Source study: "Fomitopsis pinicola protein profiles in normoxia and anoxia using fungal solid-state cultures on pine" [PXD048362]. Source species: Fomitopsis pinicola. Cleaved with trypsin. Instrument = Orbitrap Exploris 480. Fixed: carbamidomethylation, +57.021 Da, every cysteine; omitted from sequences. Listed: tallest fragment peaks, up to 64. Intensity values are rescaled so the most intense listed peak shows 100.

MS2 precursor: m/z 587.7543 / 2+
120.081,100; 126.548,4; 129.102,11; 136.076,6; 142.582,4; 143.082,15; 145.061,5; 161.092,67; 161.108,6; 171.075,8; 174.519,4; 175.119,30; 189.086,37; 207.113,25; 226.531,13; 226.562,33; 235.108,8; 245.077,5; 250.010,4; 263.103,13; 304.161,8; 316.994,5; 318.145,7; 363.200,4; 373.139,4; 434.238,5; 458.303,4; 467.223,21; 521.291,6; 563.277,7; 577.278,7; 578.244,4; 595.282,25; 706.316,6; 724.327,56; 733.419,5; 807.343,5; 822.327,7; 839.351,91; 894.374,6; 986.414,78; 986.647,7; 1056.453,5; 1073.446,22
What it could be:
#1 TSFDEQYER, very high, 99%
Mods: none; Formula: C50H71N13O20; Mass error: +0.2 ppm; Matched intensity: 78%; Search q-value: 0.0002; Neutral mass: 1173.494 Da; Residues the ladder does not order: none
Identified fragments:
120.081,100 immonium F; 126.548,4 ?; 129.102,11 ?; 136.076,6 immonium Y; 142.582,4 ?; 143.082,15 ?; 145.061,5 ?; 161.092,67 a2; 161.108,6 ?; 171.075,8 b2-H2O; 174.519,4 ?; 175.119,30 y1; 189.086,37 b2; 207.113,25 SF-CO internal; 226.531,13 ?; 226.562,33 ?; 235.108,8 SF internal; 245.077,5 DE internal; 250.010,4 ?; 263.103,13 FD internal; 304.161,8 y2; 316.994,5 ?; 318.145,7 b3-H2O; 363.200,4 ?; 373.139,4 ?; 434.238,5 ?; 458.303,4 ?; 467.223,21 y3; 521.291,6 ?; 563.277,7 ?; 577.278,7 ?; 578.244,4 ?; 595.282,25 y4; 706.316,6 y5-H2O; 724.327,56 y5; 733.419,5 ?; 807.343,5 ?; 822.327,7 y6-NH3; 839.351,91 y6; 894.374,6 ?; 986.414,78 y7; 986.647,7 ?; 1056.453,5 ?; 1073.446,22 y8